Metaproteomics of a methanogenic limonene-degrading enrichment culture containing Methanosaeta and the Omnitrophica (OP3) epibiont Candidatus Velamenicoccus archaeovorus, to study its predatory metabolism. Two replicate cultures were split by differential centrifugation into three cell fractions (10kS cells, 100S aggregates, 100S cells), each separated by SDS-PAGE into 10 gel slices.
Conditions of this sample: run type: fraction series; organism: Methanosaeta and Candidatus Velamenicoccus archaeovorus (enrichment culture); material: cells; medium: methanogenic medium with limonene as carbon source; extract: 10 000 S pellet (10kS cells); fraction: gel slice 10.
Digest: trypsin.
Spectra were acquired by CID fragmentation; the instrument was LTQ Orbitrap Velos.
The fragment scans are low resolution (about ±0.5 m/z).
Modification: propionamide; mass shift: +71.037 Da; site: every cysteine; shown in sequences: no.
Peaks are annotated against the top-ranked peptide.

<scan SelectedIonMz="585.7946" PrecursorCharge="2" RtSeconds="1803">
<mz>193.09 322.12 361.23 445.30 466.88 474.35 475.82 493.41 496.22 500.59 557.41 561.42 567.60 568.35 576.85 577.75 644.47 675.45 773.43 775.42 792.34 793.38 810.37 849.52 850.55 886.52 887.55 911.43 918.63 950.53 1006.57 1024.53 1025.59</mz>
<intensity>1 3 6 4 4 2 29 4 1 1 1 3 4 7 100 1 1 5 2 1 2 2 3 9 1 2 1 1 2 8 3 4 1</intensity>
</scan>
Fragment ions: a2 (193.09), b3 (322.12), y3 (361.23), y8-H2O++ (466.88), y4 (474.35), y8++ (475.82), b4 (496.22), y5 (561.42), p-H2O++ (576.85), y6 (675.45), b7-H2O (792.34), b7-NH3 (793.38), b7 (810.37), y7 (849.52), y7 iso1 (850.55), b8 (911.43), y8 (950.53), b9-H2O (1006.57), b9 (1024.53), b9 iso1 (1025.59)
First choice: GYTCNSITIK, 99%
Mass error: -0.4 ppm
Intensity explained: 85%
Bond coverage: 8 of 9
Precursor neutral mass: 1169.575 Da
Cleavage: one end was not made by the enzyme
Order not fixed by the main ion series: G1-Y2